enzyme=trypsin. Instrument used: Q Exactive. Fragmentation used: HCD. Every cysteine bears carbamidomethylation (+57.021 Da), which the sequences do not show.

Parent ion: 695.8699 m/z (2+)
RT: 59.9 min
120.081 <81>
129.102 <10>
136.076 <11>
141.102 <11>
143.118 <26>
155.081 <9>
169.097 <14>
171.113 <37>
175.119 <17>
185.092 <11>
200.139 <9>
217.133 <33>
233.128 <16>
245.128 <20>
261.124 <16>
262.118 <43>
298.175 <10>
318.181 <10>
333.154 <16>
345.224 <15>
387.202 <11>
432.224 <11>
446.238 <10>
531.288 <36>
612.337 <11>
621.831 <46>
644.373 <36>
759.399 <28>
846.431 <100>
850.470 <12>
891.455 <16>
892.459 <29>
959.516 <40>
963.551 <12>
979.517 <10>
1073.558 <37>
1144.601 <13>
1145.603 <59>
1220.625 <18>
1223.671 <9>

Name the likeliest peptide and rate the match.
VAFNLSDIGEGIR
Assignment confidence: 99%

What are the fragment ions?
m/z 120.081: immonium F
m/z 143.118: a2
m/z 171.113: b2
m/z 175.119: y1
m/z 262.118: int FN
m/z 318.181: b3
m/z 333.154: int AFN
m/z 345.224: y3
m/z 432.224: b4
m/z 446.238: int AFNL
m/z 531.288: y5
m/z 644.373: y6
m/z 759.399: y7
m/z 846.431: y8
m/z 959.516: y9
m/z 1073.558: y10
m/z 1220.625: y11

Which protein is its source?
Dihydrolipoamide acetyltransferase component of pyruvate dehydrogenase complex (PSYICH_LOCUS15069, A0A9P0DAZ0), residues 31 to 43.